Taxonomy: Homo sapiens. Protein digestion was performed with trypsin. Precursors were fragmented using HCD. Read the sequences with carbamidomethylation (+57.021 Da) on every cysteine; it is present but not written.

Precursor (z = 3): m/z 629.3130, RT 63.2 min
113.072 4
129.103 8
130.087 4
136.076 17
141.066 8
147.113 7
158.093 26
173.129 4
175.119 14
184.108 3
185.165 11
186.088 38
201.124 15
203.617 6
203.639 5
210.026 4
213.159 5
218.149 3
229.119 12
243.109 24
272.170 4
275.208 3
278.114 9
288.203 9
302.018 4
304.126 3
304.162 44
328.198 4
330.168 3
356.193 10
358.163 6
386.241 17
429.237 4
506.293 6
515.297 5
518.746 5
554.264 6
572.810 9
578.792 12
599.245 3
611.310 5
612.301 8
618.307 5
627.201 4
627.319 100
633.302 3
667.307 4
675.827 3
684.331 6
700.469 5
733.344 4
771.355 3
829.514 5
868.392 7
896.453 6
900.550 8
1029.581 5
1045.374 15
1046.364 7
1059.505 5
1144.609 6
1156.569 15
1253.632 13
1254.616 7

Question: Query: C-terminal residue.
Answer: Lysine, i.e. K.

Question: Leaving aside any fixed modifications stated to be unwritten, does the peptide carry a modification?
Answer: No, nothing to report.

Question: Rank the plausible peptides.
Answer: NAGLYNPPYSAQSHPAAK (99%)

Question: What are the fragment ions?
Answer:
129.103: y1-H2O
130.087: y1-NH3
136.076: imm(Y)
147.113: y1
158.093: a2
186.088: b2
201.124: y2-NH3
218.149: y2
243.109: b3
278.114: YN internal
328.198: a4
356.193: b4
386.241: y4
578.792: y11++
618.307: y12-H2O++
627.319: y12++
633.302: b6
675.827: y13-NH3++
684.331: y13++
896.453: y9
1059.505: y10
1156.569: y11
1253.632: y12

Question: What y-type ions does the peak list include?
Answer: y1, y2, y4, y9, y10, y11, y12 and y13.

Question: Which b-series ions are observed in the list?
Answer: b2, b3, b4 and b6.